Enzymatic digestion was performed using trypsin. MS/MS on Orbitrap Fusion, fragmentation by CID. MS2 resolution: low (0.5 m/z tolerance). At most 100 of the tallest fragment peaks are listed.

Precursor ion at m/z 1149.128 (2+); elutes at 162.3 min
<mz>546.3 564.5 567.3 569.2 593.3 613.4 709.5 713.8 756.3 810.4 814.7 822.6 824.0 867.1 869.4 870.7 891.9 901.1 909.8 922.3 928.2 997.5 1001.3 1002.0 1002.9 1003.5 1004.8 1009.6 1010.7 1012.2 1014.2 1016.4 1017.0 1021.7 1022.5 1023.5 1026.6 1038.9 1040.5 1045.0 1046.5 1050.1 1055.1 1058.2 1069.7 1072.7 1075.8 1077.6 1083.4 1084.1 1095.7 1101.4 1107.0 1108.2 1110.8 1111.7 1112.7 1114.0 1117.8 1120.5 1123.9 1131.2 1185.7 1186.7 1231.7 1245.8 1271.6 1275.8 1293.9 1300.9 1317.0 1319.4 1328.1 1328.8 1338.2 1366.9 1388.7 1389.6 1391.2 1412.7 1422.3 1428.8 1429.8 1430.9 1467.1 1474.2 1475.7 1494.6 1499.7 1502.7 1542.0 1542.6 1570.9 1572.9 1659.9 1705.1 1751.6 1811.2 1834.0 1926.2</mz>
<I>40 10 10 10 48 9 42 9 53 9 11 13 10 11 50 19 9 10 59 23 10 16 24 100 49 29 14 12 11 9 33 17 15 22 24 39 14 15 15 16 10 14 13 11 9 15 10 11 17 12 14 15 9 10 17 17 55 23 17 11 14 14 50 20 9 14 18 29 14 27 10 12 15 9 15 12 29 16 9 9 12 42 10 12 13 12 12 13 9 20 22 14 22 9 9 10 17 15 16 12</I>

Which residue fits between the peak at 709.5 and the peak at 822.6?
That is a gap of 113.1, so it matches leucine or isoleucine (L/I) (residue mass 113.1).

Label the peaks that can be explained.
546.3 is y3 +GLK[+229.1629], 709.5 is y4 +Y, 822.6 is y5 +L, 909.8 is y6 +S, 1185.7 is y8 +YI, 1300.9 is y9 +D, 1428.8 is y10 +Q, 1542.0 is y11 +I, 1705.1 is y12 +Y, 1834.0 is y13 +E, 593.3 is b3 +[+229.1629]-SFE, 756.3 is b4 +Y, 869.4 is b5 +I, 997.5 is b6 +Q, 1112.7 is b7 +D, 1275.8 is b8 +Y, 1388.7 is b9 +I, 1475.7 is b10 +S, 1570.9 is b11-18, 1186.7 is y8+i, 1389.6 is b9+i, 1429.8 is y10+i

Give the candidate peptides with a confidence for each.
{"[+229.1629]-SFEYIQDYISLYGLK[+229.1629]": "99%"}

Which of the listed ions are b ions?
b3, b4, b5, b6, b7, b8, b9 and b10.